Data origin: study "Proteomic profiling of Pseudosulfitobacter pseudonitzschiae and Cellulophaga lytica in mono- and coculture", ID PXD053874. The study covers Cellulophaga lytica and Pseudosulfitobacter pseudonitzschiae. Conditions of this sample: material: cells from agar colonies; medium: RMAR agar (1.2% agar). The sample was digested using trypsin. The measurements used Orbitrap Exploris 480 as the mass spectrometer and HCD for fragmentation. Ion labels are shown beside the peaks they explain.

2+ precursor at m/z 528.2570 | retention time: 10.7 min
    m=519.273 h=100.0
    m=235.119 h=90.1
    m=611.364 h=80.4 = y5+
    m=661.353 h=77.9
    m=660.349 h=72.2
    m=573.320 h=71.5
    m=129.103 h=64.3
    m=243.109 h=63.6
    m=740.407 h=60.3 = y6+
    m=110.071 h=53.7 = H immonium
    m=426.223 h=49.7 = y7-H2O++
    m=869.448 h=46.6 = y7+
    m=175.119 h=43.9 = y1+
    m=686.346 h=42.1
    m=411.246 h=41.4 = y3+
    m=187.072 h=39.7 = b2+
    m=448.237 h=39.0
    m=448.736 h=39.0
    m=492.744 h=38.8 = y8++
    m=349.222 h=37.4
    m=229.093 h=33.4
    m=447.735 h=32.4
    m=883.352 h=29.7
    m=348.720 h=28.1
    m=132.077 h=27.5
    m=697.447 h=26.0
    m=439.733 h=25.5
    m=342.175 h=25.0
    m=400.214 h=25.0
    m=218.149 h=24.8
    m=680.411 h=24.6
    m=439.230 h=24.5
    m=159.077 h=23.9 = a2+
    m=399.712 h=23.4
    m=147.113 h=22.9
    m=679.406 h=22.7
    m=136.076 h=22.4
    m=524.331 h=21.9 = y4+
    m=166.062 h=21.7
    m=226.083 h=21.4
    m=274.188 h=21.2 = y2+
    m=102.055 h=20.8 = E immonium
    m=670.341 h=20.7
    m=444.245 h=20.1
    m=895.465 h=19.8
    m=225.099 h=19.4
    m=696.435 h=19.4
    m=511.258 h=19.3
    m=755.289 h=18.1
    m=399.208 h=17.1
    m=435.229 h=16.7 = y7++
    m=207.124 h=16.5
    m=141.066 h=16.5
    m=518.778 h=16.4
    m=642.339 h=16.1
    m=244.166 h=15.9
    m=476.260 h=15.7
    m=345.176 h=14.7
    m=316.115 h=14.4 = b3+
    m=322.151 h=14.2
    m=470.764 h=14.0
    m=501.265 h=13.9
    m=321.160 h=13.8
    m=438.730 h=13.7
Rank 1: ADEESLHVR
Reliability: 0.90
Calculated monoisotopic mass: 1054.5043 Da
Share of listed intensity explained: 28%
Backbone bonds with an ion: 8 of 8
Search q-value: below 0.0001
Source protein: Biotin carboxylase (Celly_1266, F0RGR5)
Protein positions: 35-43
Measured neutral mass: 1054.499 Da
Order not shown by the fragments: none
Apparently also in the isolation window: NQVKTDPHSPGMIR [z=3] - b2+ at 243.11 | b3+ at 342.18 | y5+ at 573.32 | y6+ at 660.35 | b6+ at 686.35